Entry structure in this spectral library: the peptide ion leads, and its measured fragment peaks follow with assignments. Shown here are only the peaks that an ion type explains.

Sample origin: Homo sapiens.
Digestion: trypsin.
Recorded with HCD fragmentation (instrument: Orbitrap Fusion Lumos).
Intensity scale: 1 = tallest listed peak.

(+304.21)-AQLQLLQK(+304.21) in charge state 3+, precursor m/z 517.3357
- 504.310 : 1.00 (b2)
- 745.453 : 0.74 (b4)
- 579.379 : 0.61 (y2)
- 451.320 : 0.53 (y1)
- 617.394 : 0.44 (b3)
- 562.352 : 0.26 (y2-17)
- 692.463 : 0.26 (y3)
- 858.536 : 0.23 (b5)
- 376.252 : 0.20 (b1)
- 242.150 : 0.15 (internal QL)
- 805.547 : 0.11 (y4)
- 281.680 : 0.10 (y2-17^2)
- 305.215 : 0.08 (cleaved tag)
- 561.368 : 0.07 (y2-18)
- 717.458 : 0.06 (a4)
- 589.400 : 0.06 (a3)
- 199.180 : 0.05 (internal LL-28)
- 830.542 : 0.04 (a5)
- 600.368 : 0.03 (b3-17)
- 841.510 : 0.03 (b5-17)
- 476.316 : 0.03 (a2)
- 290.193 : 0.02 (y2^2)
- 214.155 : 0.02 (internal QL-28)
- 226.164 : 0.02 (y1^2)
- 227.175 : 0.02 (internal LL)
- 971.621 : 0.02 (b6)
- 487.284 : 0.02 (b2-17)
- 348.257 : 0.01 (a1)
Assignment confidence: 99%

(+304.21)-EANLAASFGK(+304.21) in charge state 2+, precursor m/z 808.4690
- 803.459 : 1.00 (b5)
- 434.258 : 1.00 (b1)
- 619.338 : 1.00 (b3)
- 732.422 : 0.86 (b4)
- 508.342 : 0.83 (y2)
- 874.496 : 0.79 (b6)
- 742.442 : 0.75 (y4)
- 885.519 : 0.68 (y6 iso1)
- 884.517 : 0.65 (y6)
- 813.479 : 0.62 (y5)
- 305.215 : 0.59 (cleaved tag)
- 655.411 : 0.52 (y3)
- 505.295 : 0.48 (b2)
- 961.528 : 0.43 (b7)
- 451.320 : 0.43 (y1)
Assignment confidence: 99%

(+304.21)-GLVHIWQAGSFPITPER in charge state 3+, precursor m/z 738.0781
- 356.227 : 1.00 (b4^2)
- 574.389 : 0.83 (b3)
- 110.071 : 0.54 (imm. H)
- 1389.698 : 0.40 (y12 iso1)
- 1074.557 : 0.38 (y10)
- 711.448 : 0.32 (b4)
- 1388.695 : 0.31 (y12)
- 1003.520 : 0.30 (y9)
- 712.399 : 0.26 (y6)
- 1202.615 : 0.25 (y11)
- 412.770 : 0.22 (b5^2)
- 475.320 : 0.18 (b2)
- 569.839 : 0.15 (b7^2)
- 159.092 : 0.10 (imm. W)
- 1185.594 : 0.10 (y11-17)
- 505.810 : 0.09 (b6^2)
- 175.119 : 0.09 (y1)
- 401.214 : 0.09 (y3)
- 946.499 : 0.08 (y8)
- 824.532 : 0.08 (b5)
- 1502.780 : 0.07 (y13 iso1)
- 384.188 : 0.07 (y3-17)
- 859.467 : 0.07 (y7)
- 683.453 : 0.06 (a4)
- 605.357 : 0.06 (b8^2)
- 502.262 : 0.06 (y4)
- 668.880 : 0.05 (b10-18^2 iso1)
- 546.394 : 0.05 (a3)
- 668.377 : 0.05 (b10-18^2)
- 1501.780 : 0.04 (y13)
- 120.081 : 0.04 (imm. F)
- 315.145 : 0.04 (internal WQ)
- 223.155 : 0.03 (internal HI-28)
- 1184.605 : 0.03 (y11-18)
- 633.867 : 0.03 (b9^2)
- 695.373 : 0.03 (y6-17)
- 447.326 : 0.03 (a2)
- 362.236 : 0.03 (b1)
- 796.538 : 0.03 (a5)
- 312.192 : 0.02 (internal PIT)
- 251.150 : 0.02 (internal HI)
- 300.171 : 0.02 (internal IW)
Assignment confidence: 99%

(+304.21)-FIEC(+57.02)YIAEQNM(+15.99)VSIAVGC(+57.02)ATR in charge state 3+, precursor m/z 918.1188
- 1017.504 : 1.00 (b5)
- 934.477 : 0.94 (y9)
- 136.076 : 0.79 (imm. Y)
- 734.361 : 0.69 (y7)
- 564.255 : 0.67 (y5)
- 1130.588 : 0.61 (b6)
- 854.441 : 0.58 (b4)
- 1201.623 : 0.45 (b7)
- 1033.547 : 0.45 (y10)
- 694.408 : 0.37 (b3)
- 663.324 : 0.29 (y6)
- 565.367 : 0.28 (b2)
- 989.507 : 0.21 (a5)
- 1330.672 : 0.20 (b8)
- 1230.625 : 0.20 (y12-64)
- 120.081 : 0.19 (imm. F)
- 847.445 : 0.19 (y8)
- 1116.576 : 0.18 (y11-64)
- 305.214 : 0.18 (cleaved tag)
- 175.119 : 0.14 (y1)
- 1359.682 : 0.14 (y13-64 iso1)
- 1358.678 : 0.13 (y13-64)
- 452.282 : 0.13 (b1)
- 507.231 : 0.13 (y4)
- 443.191 : 0.11 (internal AEQN)
Assignment confidence: 99%